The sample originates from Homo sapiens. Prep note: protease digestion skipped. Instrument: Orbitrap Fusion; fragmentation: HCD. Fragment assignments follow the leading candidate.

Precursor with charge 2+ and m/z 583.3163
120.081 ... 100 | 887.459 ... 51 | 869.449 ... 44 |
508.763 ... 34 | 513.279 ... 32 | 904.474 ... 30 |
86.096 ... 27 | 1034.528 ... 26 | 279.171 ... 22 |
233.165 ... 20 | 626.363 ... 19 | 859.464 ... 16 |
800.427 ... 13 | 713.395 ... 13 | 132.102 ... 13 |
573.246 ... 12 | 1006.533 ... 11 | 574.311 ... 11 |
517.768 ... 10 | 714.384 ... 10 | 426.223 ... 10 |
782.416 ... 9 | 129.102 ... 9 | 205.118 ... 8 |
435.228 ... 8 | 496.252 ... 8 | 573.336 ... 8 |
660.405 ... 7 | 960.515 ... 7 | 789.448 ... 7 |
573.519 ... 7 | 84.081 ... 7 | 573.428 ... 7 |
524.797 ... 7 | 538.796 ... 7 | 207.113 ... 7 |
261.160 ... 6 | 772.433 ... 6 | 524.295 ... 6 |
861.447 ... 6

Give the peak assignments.
- imm(L/I), 86.096
- imm(F), 120.081
- y1, 132.102
- y2-H2O, 261.160
- y2, 279.171
- y4-H2O, 435.228
- b4-NH3, 496.252
- b9-H2O 2+, 508.763
- b4, 513.279
- b9 2+, 517.768
- precursor-H2O 2+, 574.311
- b5, 626.363
- b6, 713.395
- a7, 772.433
- b7-H2O, 782.416
- b7, 800.427
- a8, 859.464
- b8-H2O, 869.449
- b8, 887.459
- a9, 1006.533
- b9, 1034.528

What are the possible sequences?
  RLQDLSSSFL | very strong, 99%